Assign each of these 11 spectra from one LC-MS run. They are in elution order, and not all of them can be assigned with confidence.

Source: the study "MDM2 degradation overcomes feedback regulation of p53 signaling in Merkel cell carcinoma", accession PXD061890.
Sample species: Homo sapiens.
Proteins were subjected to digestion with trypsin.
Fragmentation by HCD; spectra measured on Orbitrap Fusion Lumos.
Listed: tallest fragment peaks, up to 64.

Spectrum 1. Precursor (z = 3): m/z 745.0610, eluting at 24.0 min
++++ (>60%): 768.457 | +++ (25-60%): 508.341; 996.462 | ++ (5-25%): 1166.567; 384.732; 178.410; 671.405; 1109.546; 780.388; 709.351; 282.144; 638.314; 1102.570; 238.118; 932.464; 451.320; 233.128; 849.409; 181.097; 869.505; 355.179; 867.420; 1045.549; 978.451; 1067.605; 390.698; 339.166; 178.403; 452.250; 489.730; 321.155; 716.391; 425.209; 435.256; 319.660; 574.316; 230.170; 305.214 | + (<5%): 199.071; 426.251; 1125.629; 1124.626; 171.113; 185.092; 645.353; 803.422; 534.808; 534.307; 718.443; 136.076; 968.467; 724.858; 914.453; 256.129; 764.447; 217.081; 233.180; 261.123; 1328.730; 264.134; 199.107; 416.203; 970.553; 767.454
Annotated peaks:
451.320,y1
508.341,y2
671.405,y3
768.457,y4
384.732,y4^2
869.505,y5
435.256,y5^2
970.553,y6
1067.605,y7
534.307,y7^2
1124.626,y8
452.250,b1
638.314,b3
709.351,b4
780.388,b5
867.420,b6
996.462,b7
1109.546,b8
1166.567,b9
426.251,y5-18^2
574.316,b3-64
645.353,b4-64
716.391,b5-64
803.422,b6-64
849.409,b6-18
932.464,b7-64
978.451,b7-18
1045.549,b8-64
1102.570,b9-64
968.467,a7
171.113,int LG
181.097,int PT-18
199.071,int SE-18
199.107,int PT
217.081,int SE
233.128,int PY-28
238.118,int GPT-18
256.129,int GPT
261.123,int PY
136.076,Y immonium
305.214,cleaved tag
534.808,y7^2 13C
1125.629,y8 13C
Possible identities: {"[TMTpro]-M[Oxidation]ADAASELGPTTPYGK[TMTpro]": "99%"}

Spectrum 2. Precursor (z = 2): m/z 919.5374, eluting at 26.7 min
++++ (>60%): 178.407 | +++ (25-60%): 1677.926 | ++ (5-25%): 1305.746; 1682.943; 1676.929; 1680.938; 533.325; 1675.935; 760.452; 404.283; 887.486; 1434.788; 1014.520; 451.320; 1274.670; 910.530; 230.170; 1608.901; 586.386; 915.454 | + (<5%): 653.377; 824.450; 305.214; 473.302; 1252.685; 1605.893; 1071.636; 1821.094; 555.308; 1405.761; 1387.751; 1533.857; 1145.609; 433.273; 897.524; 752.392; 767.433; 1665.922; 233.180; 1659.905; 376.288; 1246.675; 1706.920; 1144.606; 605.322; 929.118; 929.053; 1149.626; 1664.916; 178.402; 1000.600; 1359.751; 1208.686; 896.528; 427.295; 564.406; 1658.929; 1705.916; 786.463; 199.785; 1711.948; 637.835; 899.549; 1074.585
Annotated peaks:
451.320,y1
564.406,y2
786.463,y4
899.549,y5
1000.600,y6
1071.636,y7
1208.686,y8
1305.746,y9
653.377,y9^2
1434.788,y10
404.283,b1
533.325,b2
767.433,b4
1274.670,b9
637.835,b9^2
1387.751,b10
376.288,a1
1246.675,a9
1359.751,a10
910.530,parent-18^2
305.214,cleaved tag
Possible identities: {"[TMTpro]-VEPHATIAEIK[TMTpro] with a sodium ion in place of a proton (+21.982 Da); the site is not settled": "90%"}

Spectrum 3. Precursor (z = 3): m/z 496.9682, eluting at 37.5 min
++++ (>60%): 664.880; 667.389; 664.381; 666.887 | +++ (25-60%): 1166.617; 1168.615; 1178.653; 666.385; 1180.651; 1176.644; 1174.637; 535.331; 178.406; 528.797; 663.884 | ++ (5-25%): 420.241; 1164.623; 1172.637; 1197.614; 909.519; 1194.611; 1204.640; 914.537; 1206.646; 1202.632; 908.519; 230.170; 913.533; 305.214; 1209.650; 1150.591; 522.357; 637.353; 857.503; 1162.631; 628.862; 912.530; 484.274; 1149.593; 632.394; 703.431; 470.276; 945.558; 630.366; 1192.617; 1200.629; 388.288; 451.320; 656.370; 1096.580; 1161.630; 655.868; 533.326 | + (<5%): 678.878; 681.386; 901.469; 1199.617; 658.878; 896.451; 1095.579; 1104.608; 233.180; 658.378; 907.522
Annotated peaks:
451.320,y1
522.357,y2
857.503,y5
535.331,y7^2
420.241,b1
533.326,b2
632.394,b3
703.431,b4
470.276,y6-17^2
305.214,cleaved tag
Possible identities: {"[TMTpro]-DLVAIEAK[TMTpro] + a sodium ion in place of a proton (+21.982 Da) (site open)": "40%"}

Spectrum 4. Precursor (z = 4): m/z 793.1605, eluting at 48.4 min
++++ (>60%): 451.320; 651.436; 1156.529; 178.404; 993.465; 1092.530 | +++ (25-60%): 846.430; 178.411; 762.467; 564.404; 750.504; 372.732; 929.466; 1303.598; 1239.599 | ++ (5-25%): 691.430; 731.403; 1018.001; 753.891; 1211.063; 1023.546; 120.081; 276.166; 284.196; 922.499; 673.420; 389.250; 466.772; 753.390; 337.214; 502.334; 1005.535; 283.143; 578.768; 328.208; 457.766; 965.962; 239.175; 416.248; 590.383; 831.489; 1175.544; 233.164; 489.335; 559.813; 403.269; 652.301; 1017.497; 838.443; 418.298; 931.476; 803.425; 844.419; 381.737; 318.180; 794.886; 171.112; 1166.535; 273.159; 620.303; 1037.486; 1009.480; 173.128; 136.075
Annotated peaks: none
Possible identities: no reliable match

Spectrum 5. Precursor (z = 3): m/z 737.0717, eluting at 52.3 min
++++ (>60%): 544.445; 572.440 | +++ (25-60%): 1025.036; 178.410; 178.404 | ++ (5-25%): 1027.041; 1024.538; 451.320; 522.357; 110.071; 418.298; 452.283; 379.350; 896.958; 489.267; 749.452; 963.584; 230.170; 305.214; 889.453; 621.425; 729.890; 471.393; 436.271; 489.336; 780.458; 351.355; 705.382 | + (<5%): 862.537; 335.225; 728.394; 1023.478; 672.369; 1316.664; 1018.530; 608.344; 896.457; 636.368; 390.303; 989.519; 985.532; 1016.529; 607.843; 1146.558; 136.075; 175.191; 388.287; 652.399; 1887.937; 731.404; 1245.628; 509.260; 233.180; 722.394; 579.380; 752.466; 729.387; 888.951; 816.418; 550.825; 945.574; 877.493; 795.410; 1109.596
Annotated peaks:
451.320,y1
579.380,y2
1146.558,y7
1245.628,y8
1316.664,y9
896.457,y13^2
418.298,b1
489.336,b2
652.399,b3
780.458,b4
489.267,y6-18^2
390.303,a1
752.466,a4
136.075,Y immonium
305.214,cleaved tag
Possible identities: {"[TMTpro]-IAYQLAVEAESEQK[TMTpro] and a sodium ion in place of a proton (+21.982 Da), position not fixed by the fragments": "40%"}

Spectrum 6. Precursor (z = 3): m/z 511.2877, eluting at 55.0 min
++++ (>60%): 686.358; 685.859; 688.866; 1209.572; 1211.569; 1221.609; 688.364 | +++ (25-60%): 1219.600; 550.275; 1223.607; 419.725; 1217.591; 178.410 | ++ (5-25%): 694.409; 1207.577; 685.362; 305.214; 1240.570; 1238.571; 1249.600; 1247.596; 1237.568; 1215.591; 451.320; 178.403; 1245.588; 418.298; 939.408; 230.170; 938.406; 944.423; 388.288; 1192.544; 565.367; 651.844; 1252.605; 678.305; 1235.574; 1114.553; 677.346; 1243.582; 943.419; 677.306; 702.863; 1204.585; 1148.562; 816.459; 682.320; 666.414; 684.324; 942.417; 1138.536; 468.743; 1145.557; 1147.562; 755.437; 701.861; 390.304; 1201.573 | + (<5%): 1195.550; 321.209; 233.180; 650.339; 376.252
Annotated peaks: none
Possible identities: unknown

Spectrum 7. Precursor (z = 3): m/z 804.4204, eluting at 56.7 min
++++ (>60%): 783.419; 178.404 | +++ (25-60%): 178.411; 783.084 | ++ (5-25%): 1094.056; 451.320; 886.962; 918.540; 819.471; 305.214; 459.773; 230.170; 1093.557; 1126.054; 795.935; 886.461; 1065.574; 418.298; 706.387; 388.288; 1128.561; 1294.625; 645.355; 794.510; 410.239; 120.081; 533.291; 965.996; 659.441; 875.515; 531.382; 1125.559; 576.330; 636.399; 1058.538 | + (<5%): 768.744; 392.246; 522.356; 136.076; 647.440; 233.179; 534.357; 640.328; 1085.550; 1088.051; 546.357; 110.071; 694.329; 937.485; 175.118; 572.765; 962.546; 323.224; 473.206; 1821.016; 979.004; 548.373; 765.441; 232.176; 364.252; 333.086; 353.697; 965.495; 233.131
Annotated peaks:
451.320,y1
522.356,y2
636.399,y3
765.441,y4
645.355,y8^2
886.461,y13^2
392.246,b1
640.328,b3
576.330,b3-64
1058.538,b8-64
364.252,a1
783.084,parent-64^3
120.081,F immonium
305.214,cleaved tag
783.419,parent-64^3 13C
886.962,y13^2 13C
Possible identities: {"[TMTpro]-SM[Oxidation]TPAQADLEFLENAK[TMTpro] + a sodium ion in place of a proton (+21.982 Da) (site open)": "40%"}

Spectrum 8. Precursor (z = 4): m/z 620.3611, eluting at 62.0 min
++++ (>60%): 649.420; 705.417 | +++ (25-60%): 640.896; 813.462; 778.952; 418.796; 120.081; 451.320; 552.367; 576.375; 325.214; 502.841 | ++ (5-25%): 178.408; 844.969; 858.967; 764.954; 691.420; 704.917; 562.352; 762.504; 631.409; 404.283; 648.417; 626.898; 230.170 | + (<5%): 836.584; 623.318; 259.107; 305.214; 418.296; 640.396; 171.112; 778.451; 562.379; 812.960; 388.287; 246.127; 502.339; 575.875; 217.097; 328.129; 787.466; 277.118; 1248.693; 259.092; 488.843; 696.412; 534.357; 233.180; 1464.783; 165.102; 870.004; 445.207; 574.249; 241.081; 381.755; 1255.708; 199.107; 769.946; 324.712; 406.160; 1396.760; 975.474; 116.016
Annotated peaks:
451.320,y1
552.367,y2
649.420,y3
325.214,y3^2
762.504,y4
381.755,y4^2
404.283,b1
836.584,b2
418.796,b2^2
502.841,b4^2
576.375,b5^2
640.896,b6^2
705.417,b7^2
778.952,b8^2
858.967,b9^2
534.357,y2-18
631.409,y3-18
696.412,b7-18^2
769.946,b8-18^2
171.112,int PT-28
199.107,int PT
241.081,int EE-18
259.092,int EE
259.107,int FE-18
277.118,int FE
406.160,int FEE
445.207,int PAFE
574.249,int PAFEE
120.081,F immonium
305.214,cleaved tag
Possible identities: {"[TMTpro]-VK[TMTpro]PAFEEFC[Carbamidomethyl]LPTK[TMTpro]": "99%"}

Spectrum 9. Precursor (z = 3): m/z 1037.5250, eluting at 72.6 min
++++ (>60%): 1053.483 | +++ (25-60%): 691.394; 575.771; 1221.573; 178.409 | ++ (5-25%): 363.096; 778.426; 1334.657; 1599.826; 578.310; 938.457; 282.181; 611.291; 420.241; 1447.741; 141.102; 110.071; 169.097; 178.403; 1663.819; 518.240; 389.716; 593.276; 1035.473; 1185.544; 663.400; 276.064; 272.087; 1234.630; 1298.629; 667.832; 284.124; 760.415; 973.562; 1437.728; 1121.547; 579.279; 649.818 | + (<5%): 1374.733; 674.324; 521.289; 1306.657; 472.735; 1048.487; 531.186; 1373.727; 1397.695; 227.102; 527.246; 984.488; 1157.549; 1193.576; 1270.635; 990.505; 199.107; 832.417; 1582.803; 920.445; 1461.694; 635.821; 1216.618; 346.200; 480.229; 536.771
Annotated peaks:
990.505,y8
1437.728,y12
1663.819,y14
832.417,y14^2
420.241,b1
521.289,b2
578.310,b3
691.394,b4
778.426,b5
938.457,b6
1053.483,b7
1221.573,b9
1334.657,b10
1447.741,b11
1373.727,y12-64
1599.826,y14-64
760.415,b5-18
920.445,b6-18
1035.473,b7-18
663.400,a4
1193.576,a9
1306.657,a10
141.102,int PA-28
169.097,int PA
199.107,int PE-28
227.102,int PE
276.064,int C[Carbamidomethyl]D
282.181,int PAL
284.124,int DPA
363.096,int SC[Carbamidomethyl]D
674.324,int PEPNHV
110.071,H immonium
1374.733,y12-64 13C
Possible identities: {"[TMTpro]-DTGISC[Carbamidomethyl]DPALLPEPNHVM[Oxidation]LNHLYAL": "95%"}

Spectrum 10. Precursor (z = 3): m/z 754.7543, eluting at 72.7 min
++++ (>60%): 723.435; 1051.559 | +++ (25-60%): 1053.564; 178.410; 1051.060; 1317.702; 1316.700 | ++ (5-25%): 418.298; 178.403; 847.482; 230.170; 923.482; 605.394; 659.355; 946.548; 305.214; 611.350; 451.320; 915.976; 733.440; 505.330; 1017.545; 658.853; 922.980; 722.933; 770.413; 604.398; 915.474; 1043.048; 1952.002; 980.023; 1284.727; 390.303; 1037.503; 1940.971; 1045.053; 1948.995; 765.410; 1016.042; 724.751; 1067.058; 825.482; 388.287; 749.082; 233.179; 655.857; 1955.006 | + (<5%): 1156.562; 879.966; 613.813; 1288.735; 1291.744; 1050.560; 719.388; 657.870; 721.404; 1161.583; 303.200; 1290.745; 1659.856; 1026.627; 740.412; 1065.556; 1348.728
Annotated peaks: none
Possible identities: unassigned

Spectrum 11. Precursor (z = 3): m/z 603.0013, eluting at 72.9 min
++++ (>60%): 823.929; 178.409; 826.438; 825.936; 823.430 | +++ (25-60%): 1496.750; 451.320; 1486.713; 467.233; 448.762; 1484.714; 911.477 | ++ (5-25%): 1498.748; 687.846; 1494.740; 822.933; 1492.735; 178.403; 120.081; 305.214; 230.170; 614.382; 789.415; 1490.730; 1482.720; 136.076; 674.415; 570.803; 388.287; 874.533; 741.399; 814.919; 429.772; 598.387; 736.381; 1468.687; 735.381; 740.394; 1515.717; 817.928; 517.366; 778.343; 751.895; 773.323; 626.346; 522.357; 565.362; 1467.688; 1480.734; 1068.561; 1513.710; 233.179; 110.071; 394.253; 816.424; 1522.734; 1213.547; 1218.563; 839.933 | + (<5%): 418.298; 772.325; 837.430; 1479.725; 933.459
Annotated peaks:
451.320,y1
598.387,y2
874.533,y4
1068.561,y6
626.346,b3
933.459,b6
120.081,F immonium
136.076,Y immonium
305.214,cleaved tag
Possible identities: {"[TMTpro]-SFSLGDIYFK[TMTpro] + a sodium ion in place of a proton (+21.982 Da) (site open)": "40%"}